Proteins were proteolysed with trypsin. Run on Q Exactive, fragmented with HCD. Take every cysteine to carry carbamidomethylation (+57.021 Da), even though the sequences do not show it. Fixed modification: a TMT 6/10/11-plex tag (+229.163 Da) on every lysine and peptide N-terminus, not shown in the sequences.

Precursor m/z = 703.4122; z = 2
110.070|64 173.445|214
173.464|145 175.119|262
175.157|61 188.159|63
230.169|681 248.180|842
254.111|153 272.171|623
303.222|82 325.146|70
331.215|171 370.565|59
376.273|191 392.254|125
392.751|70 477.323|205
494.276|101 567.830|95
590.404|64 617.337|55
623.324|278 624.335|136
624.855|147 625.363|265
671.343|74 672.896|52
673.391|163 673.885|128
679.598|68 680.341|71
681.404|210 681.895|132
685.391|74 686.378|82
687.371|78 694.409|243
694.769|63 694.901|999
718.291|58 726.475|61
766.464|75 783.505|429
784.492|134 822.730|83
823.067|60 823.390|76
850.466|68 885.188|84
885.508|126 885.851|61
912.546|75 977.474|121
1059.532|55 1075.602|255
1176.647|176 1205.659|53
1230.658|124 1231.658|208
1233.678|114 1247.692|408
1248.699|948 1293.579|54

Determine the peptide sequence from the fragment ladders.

With a charge of 2+, the precursor at m/z 703.4122 amounts to 1404.810 Da as a neutral molecule.

y ions in order from the C-terminus, measured from water plus a proton (19.018):
y1 175.119: +156.101 = R
y2 272.171: +97.052 = P
y4 726.475: +454.304 = possibly K(+229.16) + P (order not shown)
y5 783.505: +57.030 = G
y6 912.546: +129.041 = E
y7 1075.602: +163.056 = Y
Final y -> MH+: 330.22 = T with the terminal +229.16

b series | from N-terminus | start H+ (1.007):
b1 331.215: +330.208 = T with the terminal +229.16
b2 494.276: +163.061 = Y
b3 623.324: +129.048 = E
b4 680.341: +57.017 = G

Sequence with mass gaps: TYEG[454.304]PR.

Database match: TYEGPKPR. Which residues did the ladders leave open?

The gap of 454.304 is PK[+229.1629], calculated 454.311.
The peptide's calculated mass is 1404.813 Da.

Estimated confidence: 99%
Ion assignments:
y1	175.119
whole tag	230.169
y2	272.171
a1	303.222
b1	331.215
y5²⁺	392.254
b2	494.276
b6²⁺	567.830
b3	623.324
b4	680.341
precursor-H2O²⁺	694.409
precursor-NH3²⁺	694.901
y4	726.475
y5-NH3	766.464
y5	783.505
y6	912.546
y7	1075.602